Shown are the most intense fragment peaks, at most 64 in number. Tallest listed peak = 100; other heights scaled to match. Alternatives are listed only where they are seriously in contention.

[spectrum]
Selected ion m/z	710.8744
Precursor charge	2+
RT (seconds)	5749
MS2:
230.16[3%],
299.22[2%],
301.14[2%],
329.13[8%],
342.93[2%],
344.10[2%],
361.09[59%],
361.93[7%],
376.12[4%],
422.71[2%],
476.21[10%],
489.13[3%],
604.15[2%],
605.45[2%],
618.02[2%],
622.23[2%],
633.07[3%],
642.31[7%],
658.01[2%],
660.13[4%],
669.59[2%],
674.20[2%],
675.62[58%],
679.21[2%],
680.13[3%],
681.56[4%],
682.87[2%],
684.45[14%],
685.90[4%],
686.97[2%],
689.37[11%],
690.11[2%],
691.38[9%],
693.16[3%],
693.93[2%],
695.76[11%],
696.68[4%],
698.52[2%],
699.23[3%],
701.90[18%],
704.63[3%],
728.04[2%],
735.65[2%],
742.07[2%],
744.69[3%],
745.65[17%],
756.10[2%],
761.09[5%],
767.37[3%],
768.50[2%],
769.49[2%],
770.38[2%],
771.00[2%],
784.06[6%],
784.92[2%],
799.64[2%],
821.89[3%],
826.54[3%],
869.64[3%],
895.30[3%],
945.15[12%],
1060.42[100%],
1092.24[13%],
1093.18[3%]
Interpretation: [TMT6plex]-VFPTSPSDWR
Confidence: 0.90
PTMs: a TMT 6/10/11-plex tag on the N-terminus | Molecular formula: C63[13C]4H98N15[15N]O18 | Theoretical neutral mass: 1419.7350 Da | Matched intensity: 50% | Bonds covered: 5 of 9 | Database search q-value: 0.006 | Protein match: Bifunctional polynucleotide phosphatase/kinase (Pnkp, Q9JLV6) | Taxon: Mus musculus | Measured neutral mass: 1419.734 Da | Residues whose order the peaks leave open: P3-T4, P6-D8, W9-R10
Fragment annotation:
1060.42  b_8
361.09  y_2
701.90  precursor-H2O(2+)
1092.24  y_9
945.15  y_8
476.21  b_2 or y_3
329.13  b_1
361.93  y_2 13C
660.13  y_5
1093.18  y_9 13C
674.20  b_4
344.10  y_2-NH3
301.14  a_1

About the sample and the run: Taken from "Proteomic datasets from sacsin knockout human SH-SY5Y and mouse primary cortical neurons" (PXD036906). Species: Mus musculus. Digest: trypsin. Fragmentation by CID. Fragments were measured at unit resolution, so match them within 0.5 m/z.